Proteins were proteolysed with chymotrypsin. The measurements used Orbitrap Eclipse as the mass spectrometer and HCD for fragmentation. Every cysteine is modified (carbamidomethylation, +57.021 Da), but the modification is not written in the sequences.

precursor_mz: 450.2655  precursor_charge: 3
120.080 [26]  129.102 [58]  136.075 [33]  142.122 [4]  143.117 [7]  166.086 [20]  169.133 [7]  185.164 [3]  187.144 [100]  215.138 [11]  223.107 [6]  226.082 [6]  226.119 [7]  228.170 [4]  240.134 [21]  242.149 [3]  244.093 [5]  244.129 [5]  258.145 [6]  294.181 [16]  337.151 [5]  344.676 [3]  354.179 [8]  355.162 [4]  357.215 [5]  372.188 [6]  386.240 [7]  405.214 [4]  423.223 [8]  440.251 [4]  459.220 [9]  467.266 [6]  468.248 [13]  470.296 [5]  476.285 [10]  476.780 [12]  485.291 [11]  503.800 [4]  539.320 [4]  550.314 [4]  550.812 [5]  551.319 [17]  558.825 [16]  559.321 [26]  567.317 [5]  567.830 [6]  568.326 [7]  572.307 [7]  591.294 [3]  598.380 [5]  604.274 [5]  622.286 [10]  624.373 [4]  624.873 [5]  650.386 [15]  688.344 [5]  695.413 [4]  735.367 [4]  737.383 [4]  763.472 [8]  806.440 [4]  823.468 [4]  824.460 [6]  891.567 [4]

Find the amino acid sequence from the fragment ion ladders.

Precursor at m/z 450.2655 and 3+, hence neutral mass 1347.775 Da.

The y ions, taken from the C-terminus, build up from water plus a proton (19.018):
y1 166.086: +147.068 = F
y2 294.181: +128.095 = K
y3 423.223: +129.042 = E
y4 551.319: +128.096 = K
y5 650.386: +99.067 = V
y6 763.472: +113.086 = L/I
y7 891.567: +128.095 = K
From the final y ion to the whole peptide (MH+): 457.21 = residues not identified by this step

Combined: [457.21]KLVKEKF. These steps give only the mass of each gap. Any L could be I.

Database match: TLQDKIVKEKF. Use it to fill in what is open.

- TLQD: calculated 457.217, observed 457.21
The whole peptide comes to 1347.776 Da, against 1347.775 measured.

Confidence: confident
Peak annotations: 166.09: y(1); 294.18: y(2); 423.22: y(3); 551.32: y(4); 650.39: y(5); 763.47: y(6); 891.57: y(7); 503.80: y(8)(2+); 567.83: y(9)(2+); 624.37: y(10)(2+); 215.14: b(2); 405.21: y(3)-H2O; 558.83: y(9)-H2O(2+); 559.32: y(9)-NH3(2+); 187.14: a(2); 228.17: internal VK; 240.13: internal KE-H2O; 242.15: internal LQ; 244.09: internal QD; 244.13: internal DK; 258.15: internal KE; 357.22: internal DKI; 372.19: internal QDK; 386.24: internal KEK; 470.30: internal IVKE; 120.08: immonium F; 568.33: y(9)(2+) iso1; 624.87: y(10)(2+) iso1